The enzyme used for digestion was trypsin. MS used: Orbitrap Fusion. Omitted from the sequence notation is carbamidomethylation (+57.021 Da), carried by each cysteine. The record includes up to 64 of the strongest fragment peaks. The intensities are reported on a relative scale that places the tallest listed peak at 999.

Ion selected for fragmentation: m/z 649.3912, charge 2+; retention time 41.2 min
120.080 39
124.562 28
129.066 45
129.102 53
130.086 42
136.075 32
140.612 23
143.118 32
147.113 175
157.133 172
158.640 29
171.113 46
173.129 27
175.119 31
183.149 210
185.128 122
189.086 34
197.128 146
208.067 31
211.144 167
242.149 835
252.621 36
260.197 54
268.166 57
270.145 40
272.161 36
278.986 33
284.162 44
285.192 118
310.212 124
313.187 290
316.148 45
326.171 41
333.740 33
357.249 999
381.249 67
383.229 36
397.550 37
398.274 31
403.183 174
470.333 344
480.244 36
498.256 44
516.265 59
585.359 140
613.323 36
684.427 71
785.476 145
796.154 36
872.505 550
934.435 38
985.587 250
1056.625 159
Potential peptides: {"AGLALSTVDLPIK": "almost certain, 99%"}
Modifications: none
Monoisotopic mass: 1296.7653 Da
Bonds covered: 11 of 12
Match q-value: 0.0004
Peak labels: 147.113 -> y1 | 260.197 -> y2 | 357.249 -> y3 | 470.333 -> y4 | 585.359 -> y5 | 684.427 -> y6 | 785.476 -> y7 | 872.505 -> y8 | 985.587 -> y9 | 1056.625 -> y10 | 129.066 -> b2 | 242.149 -> b3 | 313.187 -> b4 | 129.102 -> y1-H2O | 130.086 -> y1-NH3 | 285.192 -> a4 | 143.118 -> int(GL-CO) | 157.133 -> int(LA-CO) | 171.113 -> int(GL) | 183.149 -> int(LP-CO) | 185.128 -> int(LA) | 189.086 -> int(ST) | 211.144 -> int(LP) | 272.161 -> int(ALS) | 316.148 -> int(TVD) | 326.171 -> int(DLP) | 403.183 -> int(STVD)